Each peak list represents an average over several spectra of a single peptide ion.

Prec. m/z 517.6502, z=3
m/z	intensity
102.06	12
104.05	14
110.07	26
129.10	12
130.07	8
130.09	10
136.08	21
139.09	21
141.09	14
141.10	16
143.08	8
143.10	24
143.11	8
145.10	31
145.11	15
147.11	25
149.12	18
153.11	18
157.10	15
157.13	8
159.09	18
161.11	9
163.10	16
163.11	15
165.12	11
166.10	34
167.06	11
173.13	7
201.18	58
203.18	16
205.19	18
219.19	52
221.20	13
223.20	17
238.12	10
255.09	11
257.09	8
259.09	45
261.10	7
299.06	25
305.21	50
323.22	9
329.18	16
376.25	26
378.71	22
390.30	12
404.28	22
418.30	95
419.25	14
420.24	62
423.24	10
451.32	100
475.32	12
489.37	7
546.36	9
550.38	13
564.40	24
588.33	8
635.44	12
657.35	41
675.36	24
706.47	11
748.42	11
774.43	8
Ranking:
* (itraq8)-DPASVAAAIK(itraq8) (0.99)
Modifications: an iTRAQ 8-plex tag on the N-terminus and an iTRAQ 8-plex tag on K10
Share of listed intensity explained: 27%
Bond coverage: 8 of 9
From protein: Oxidoreductase UcpA (ucpA, P37440)
Residues: 65-74
Order taken from the database: P2-A3
Matched peaks: 305.21 -> whole tag | 329.18 -> int ASVA | 420.24 -> b1 | 451.32 -> y1 | 564.40 -> y2 | 588.33 -> b3 | 635.44 -> y3 | 657.35 -> b4-H2O | 675.36 -> b4 | 706.47 -> y4 | 774.43 -> b5

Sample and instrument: Sampled organism(s): Escherichia coli. Fragmentation used: HCD.